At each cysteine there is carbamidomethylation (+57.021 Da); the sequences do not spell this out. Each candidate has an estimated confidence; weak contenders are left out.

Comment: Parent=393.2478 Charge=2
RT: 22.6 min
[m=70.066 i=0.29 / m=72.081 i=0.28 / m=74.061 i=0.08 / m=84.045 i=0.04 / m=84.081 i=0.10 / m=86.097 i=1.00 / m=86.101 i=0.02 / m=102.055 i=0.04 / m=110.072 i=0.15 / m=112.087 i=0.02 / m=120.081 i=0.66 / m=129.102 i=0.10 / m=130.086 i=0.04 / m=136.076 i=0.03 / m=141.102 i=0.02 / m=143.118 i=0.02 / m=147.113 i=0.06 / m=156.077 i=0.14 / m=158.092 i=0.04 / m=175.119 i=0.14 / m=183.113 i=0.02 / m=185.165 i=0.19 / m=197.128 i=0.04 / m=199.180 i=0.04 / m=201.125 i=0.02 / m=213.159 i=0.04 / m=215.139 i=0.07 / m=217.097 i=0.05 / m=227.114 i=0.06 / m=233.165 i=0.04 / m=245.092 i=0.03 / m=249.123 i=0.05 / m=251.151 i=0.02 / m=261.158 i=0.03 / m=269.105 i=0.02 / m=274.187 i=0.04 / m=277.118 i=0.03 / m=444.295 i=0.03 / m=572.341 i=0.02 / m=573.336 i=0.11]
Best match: LVEIGVR [60%]; or none of these [40%]
Precursor neutral mass: 784.481 Da
Peak assignments:
86.10 immonium L/I
72.08 immonium V
185.17 a(2)
175.12 y(1)
573.34 y(5)
213.16 b(2)
158.09 y(1)-NH3
102.06 immonium E
84.05 immonium E-H2O
274.19 y(2)
444.30 y(4)
112.09 immonium R-NH3

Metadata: The protease used was trypsin. Acquired with HCD fragmentation.